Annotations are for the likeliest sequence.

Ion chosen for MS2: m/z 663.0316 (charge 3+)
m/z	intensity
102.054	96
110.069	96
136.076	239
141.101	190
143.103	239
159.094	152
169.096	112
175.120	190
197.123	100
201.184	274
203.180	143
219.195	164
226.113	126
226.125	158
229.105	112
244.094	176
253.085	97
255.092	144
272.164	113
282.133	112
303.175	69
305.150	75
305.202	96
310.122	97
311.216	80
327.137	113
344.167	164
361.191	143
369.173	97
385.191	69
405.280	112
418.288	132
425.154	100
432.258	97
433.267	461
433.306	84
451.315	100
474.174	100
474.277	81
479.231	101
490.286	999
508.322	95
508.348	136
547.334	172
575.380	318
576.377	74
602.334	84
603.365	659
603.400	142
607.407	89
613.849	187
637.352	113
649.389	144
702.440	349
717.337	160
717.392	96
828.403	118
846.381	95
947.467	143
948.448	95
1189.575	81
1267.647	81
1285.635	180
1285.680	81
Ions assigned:
y1 +R 175.120
y2 +W 361.191
y3 +L 474.277
y7 947.467
y11 1285.635
b1 +(+304.21)-Q 433.267
b2 +G 490.286
b3 +I 603.365
b4 +V 702.440
y2-NH3 344.167
y6-H2O 828.403
y11-H2O 1267.647
a1 405.280
a3 575.380
PA-CO internal 141.101
PA internal 169.096
TENE internal 474.174
immonium E 102.054
immonium W 159.094
Peptide call: (+304.21)-QGIVPAGLTENELWR
Reliability: firm
Mods: an iTRAQ 8-plex tag on the N-terminus
Chemical formula: C82[13C]7H143N24[15N]O26
Monoisotopic mass: 1986.0841 Da
Cleavages seen: 8 of 14
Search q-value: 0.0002
Source protein: Sideroflexin-1 (Sfxn1, Q63965)
Position in protein: 56-70
Organism: Rattus norvegicus

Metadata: In terms of species, the sample is from Rattus norvegicus. Whole brains (3 pooled per tube) lysed in SDS buffer, reduced, alkylated, trypsin digested, iTRAQ 8-plex labelled, high-pH reversed-phase fractionated into 12 fractions, nano-LC C18 with data-dependent acquisition on a TripleTOF 5600. Conditions of this sample: strain: Sprague-Dawley; material: whole brain tissue; time: 24 h after surgery; mixed groups: cecal ligation and puncture sepsis and sham surgery. The protease used was trypsin. Data acquired on TripleTOF 5600.